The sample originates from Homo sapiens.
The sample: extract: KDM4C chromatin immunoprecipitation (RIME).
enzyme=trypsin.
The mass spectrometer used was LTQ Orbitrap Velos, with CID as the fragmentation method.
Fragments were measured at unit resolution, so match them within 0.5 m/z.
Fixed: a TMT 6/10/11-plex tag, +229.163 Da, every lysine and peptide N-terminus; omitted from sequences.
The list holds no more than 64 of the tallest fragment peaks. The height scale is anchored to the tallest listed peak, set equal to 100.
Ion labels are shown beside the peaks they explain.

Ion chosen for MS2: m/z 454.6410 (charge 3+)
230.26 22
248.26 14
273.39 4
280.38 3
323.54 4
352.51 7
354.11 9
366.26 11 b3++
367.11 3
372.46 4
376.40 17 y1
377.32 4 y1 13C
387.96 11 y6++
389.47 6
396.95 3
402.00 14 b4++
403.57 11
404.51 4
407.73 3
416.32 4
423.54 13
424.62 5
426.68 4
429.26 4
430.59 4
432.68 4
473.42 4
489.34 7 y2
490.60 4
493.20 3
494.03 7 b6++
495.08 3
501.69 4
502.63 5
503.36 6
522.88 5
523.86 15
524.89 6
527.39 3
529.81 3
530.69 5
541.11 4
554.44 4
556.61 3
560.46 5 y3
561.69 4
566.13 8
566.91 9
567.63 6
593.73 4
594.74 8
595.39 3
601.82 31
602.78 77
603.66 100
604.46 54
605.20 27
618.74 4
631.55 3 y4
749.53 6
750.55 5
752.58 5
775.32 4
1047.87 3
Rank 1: KGSAALK, 90%
Modifications: only the fixed ones
Molecular formula: C53[13C]12H115N12[15N]3O15
Monoisotopic mass: 1360.9011 Da
Precursor error: +0.1 ppm
Explained intensity: 12%
Bonds covered: 5 of 6
Protein match: GRIP1-associated protein 1 (GRIPAP1, Q4V328)
Protein positions: 606-612
Neutral mass: 1360.901 Da